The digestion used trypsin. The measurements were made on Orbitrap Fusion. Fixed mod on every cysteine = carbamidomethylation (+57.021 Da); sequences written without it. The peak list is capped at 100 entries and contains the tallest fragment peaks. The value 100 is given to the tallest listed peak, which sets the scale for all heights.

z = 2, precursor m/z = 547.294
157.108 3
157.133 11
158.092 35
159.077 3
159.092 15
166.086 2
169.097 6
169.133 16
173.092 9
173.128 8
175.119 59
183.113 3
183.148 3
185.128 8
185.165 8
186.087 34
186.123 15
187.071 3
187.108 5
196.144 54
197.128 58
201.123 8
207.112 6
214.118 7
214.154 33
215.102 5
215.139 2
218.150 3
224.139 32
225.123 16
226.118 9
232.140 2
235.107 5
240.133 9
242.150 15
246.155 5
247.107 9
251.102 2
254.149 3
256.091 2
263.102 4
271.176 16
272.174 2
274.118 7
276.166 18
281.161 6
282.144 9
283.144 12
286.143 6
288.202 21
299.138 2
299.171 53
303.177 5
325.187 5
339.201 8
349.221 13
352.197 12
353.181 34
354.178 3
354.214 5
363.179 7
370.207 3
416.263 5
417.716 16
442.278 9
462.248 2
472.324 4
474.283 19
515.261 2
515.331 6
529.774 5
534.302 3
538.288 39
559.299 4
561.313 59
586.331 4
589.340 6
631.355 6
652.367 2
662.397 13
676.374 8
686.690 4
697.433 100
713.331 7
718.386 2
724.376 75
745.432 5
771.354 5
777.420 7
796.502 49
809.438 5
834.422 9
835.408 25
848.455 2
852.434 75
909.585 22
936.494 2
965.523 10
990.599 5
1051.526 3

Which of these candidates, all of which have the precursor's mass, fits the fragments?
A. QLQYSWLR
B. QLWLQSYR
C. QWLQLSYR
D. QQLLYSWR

Answer: A
Matched b and y fragment ions: 10 for A, 4 for B, 3 for C and 4 for D.

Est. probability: 0.99
Identified fragments: y1-H2O 157.108 | y1-NH3 158.092 | imm(W) 159.092 | y1 175.119 | a2 214.154 | b2-H2O 224.139 | b2-NH3 225.123 | b2 242.150 | internal-YS 251.102 | y2-NH3 271.176 | internal-SW 274.118 | y4 2+ 281.161 | y2 288.202 | b3-H2O 352.197 | b3-NH3 353.181 | y5-NH3 2+ 354.178 | b3 370.207 | y6-H2O 2+ 417.716 | y3 474.283 | b4-H2O 515.261 | prec-H2O 2+ 538.288 | y4 561.313 | y5 724.376 | y6-H2O 834.422 | y6-NH3 835.408 | y6 852.434 | y7 965.523